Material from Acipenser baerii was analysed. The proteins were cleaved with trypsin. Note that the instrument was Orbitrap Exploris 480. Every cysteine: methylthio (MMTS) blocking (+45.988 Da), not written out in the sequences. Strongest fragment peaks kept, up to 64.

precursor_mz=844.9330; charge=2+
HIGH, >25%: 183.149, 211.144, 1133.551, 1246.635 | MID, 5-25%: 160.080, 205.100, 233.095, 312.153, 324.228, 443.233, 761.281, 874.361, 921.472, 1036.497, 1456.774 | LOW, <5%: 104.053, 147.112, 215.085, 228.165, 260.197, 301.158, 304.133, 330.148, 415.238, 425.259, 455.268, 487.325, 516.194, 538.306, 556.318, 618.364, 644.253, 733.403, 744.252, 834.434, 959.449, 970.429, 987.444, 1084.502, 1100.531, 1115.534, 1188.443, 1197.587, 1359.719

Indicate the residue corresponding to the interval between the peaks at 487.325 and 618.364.
The gap is 131.039, which matches methionine (M), residue mass 131.040.

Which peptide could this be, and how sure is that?
MTPILPDSTDMNILK
Estimated confidence: 0.99
Other contenders: none found

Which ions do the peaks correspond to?
147.11: y1
260.20: y2
487.33: y4
618.36: y5
834.43: y7
921.47: y8
1036.50: y9
1133.55: y10
1246.64: y11
1359.72: y12
1456.77: y13
233.10: b2
330.15: b3
443.23: b4
556.32: b5
1115.53: y10-H2O
215.09: b2-H2O
538.31: b5-H2O
205.10: a2
415.24: a4
183.15: int(PI-CO)
211.14: int(PI)
324.23: int(PIL)
516.19: int(PDSTD)
104.05: immonium M

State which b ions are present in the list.
b2, b3, b4 and b5.